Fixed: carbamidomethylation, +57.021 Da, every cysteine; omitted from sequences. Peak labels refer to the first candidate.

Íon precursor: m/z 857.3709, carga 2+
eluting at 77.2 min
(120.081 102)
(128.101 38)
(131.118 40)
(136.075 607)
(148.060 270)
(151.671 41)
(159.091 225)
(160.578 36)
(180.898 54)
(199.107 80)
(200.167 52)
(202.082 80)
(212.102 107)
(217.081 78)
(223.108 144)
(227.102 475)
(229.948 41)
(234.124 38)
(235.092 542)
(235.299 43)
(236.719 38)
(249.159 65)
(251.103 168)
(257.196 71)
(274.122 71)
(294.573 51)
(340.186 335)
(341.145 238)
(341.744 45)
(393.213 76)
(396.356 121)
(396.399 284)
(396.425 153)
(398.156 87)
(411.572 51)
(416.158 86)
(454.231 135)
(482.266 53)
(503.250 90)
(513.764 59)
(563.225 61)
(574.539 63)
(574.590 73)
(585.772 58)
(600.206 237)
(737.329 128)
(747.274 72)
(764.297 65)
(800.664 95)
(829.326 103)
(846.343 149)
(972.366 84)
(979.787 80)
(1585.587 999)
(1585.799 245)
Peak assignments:
148.060 y1 +E
235.092 y2 +S
398.156 y3 +Y
737.329 y6 +PEI
202.082 b2 +SN
764.297 b6
217.081 y2-H2O
600.206 b5-NH3
747.274 b6-NH3
846.343 b7-NH3
340.186 int(PEI)
341.145 int(NPE)
416.158 int(NWD)
454.231 int(NPEI)
503.250 int(PEIY)
563.225 int(WDNF)
120.081 imm. F
136.075 imm. Y
159.091 imm. W
Interpretation: SNWDNFVNPEIYSE
How sure: 0.90
Other candidates: none close
Elemental formula: C77H104N18O27 | Monoisotopic mass: 1712.7318 Da | Error: -2.7 ppm | Protein match: Cytochrome b-c1 complex subunit 7 (O01374) | Organism: Schistosoma mansoni | Stretches of unproven order: S1-N2, W3-F6, V7-N8, P9-I11

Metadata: The sample derives from Schistosoma mansoni. Sample details: material: esophageal fragment of adult worm; time: adult, 45 days after mouse infection. Enzyme used for proteolysis: trypsin. The experiment used Q Exactive HF as its mass spectrometer.